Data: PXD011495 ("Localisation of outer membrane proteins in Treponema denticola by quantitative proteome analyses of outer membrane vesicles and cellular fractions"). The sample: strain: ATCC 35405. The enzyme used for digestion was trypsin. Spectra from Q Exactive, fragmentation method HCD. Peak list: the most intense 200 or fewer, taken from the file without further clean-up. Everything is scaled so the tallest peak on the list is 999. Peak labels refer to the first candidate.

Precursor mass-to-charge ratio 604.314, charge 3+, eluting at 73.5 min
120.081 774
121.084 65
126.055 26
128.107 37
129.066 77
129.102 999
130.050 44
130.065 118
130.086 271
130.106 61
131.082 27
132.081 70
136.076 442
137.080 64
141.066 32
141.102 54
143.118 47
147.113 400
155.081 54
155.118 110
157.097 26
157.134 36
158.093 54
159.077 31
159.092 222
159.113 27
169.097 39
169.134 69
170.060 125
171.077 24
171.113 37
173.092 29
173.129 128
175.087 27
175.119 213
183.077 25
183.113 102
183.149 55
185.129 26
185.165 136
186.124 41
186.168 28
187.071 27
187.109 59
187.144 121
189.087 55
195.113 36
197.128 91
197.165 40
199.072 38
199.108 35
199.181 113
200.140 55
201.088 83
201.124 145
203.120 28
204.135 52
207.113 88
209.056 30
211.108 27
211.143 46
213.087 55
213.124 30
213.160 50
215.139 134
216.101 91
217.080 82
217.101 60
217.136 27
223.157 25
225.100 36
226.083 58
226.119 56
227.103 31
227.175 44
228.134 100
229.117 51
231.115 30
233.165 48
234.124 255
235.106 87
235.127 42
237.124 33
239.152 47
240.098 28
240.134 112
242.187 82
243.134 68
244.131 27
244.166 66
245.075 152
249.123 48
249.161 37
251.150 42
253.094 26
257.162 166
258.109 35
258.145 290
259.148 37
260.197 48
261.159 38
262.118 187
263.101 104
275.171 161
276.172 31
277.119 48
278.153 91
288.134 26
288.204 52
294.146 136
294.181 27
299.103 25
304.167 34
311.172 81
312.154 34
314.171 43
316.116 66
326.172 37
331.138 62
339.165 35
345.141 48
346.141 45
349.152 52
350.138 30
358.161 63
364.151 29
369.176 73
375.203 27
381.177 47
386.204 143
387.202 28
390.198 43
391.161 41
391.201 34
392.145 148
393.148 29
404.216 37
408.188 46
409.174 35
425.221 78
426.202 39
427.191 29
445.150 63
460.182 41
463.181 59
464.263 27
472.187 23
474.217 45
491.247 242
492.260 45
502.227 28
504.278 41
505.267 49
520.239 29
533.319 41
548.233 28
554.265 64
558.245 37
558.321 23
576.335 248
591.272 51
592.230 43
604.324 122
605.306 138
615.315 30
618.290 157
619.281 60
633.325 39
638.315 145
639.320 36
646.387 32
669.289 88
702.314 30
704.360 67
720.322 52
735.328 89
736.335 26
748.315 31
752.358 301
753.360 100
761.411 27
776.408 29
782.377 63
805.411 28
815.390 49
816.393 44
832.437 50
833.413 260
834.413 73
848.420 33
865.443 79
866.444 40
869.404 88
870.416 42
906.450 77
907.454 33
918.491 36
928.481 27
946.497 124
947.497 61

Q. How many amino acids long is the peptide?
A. Length: 15 residues.

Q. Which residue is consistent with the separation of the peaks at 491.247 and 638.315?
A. For a gap of 147.068, the match is phenylalanine (F), with residue mass 147.068.

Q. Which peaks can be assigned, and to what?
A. 147.113 y1 | 275.171 y2 | 404.216 y3 | 491.247 y4 | 638.315 y5 | 752.358 y6 | 865.443 y7 | 242.187 b2 | 504.278 b4 | 633.325 b5 | 704.360 b6 | 946.497 b8 | 129.102 y1-H2O | 130.086 y1-NH3 | 257.162 y2-H2O | 258.145 y2-NH3 | 386.204 y3-H2O | 474.217 y4-NH3 | 237.124 y4-H2O++ | 735.328 y6-NH3 | 848.420 y7-NH3 | 186.124 b3-H2O++ | 244.131 b4-NH3++ | 615.315 b5-H2O | 815.390 b7-H2O | 928.481 b8-H2O | 918.491 a8 | 314.171 AEL internal | 316.116 DEA internal | 331.138 NFS-H2O internal | 345.141 SEQ internal | 346.141 FSE-H2O internal | 349.152 NFS internal | 364.151 FSE internal | 375.203 INF internal | 391.201 KFD internal | 392.145 FDE internal | 463.181 FDEA internal | 520.239 KFDE internal | 120.081 imm F | 121.084 imm F M+1 | 259.148 y2-NH3 M+1 | 276.172 y2 M+1 | 393.148 FDE internal M+1 | 639.320 y5 M+1 | 736.335 y6-NH3 M+1 | 753.360 y6 M+1 | 816.393 b7-H2O M+1 | 866.444 y7 M+1 | 947.497 b8 M+1

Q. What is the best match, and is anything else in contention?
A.
#1 IKFDEAELINFSEQK | almost certain, 99%

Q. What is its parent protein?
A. S-adenosylmethionine-dependent methyltransferase domain-containing protein (TDE_1913, Q73LF1), residues 289 to 303.

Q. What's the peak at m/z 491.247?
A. The ion at m/z 491.247 is y4, corresponding to the last 4 residues (SEQK), charge 1+.